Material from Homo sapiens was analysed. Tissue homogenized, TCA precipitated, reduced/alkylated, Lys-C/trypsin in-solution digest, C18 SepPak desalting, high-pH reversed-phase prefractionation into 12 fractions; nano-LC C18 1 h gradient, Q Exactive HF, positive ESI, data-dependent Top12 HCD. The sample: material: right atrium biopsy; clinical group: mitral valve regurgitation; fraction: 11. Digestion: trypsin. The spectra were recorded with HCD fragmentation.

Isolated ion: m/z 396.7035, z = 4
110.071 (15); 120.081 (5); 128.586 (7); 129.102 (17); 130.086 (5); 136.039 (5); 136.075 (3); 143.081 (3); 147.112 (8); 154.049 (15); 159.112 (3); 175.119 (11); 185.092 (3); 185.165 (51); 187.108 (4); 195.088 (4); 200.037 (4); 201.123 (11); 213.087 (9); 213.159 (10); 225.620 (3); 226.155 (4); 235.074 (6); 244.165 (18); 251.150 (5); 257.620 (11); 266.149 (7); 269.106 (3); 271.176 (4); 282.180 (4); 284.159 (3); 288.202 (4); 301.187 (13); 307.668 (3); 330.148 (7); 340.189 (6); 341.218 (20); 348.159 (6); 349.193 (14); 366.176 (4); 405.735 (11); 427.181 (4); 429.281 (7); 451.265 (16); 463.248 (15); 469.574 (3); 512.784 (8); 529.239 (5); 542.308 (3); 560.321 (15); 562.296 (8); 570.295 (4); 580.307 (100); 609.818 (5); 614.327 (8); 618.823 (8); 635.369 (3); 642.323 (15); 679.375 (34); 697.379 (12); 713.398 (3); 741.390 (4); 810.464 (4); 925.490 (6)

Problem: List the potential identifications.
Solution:
* ISM[+15.9949]PDVDLHMKGPK | 0.99

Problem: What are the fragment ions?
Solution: 110.071 -> H immonium, 129.102 -> y1-H2O, 130.086 -> y1-NH3, 147.112 -> y1, 201.123 -> b2, 226.155 -> y2-H2O, 244.165 -> y2, 284.159 -> y3-NH3, 301.187 -> y3, 330.148 -> b3-H2O, 348.159 -> b3, 349.193 -> y6++, 366.176 -> internal DLH, 405.735 -> y7++, 427.181 -> internal PDVD, 429.281 -> y4, 463.248 -> y8++, 512.784 -> y9++, 560.321 -> y5, 570.295 -> y10++, 609.818 -> y11-H2O++, 618.823 -> y11++, 697.379 -> y6, 810.464 -> y7, 925.490 -> y8

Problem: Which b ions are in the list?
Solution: b2 and b3.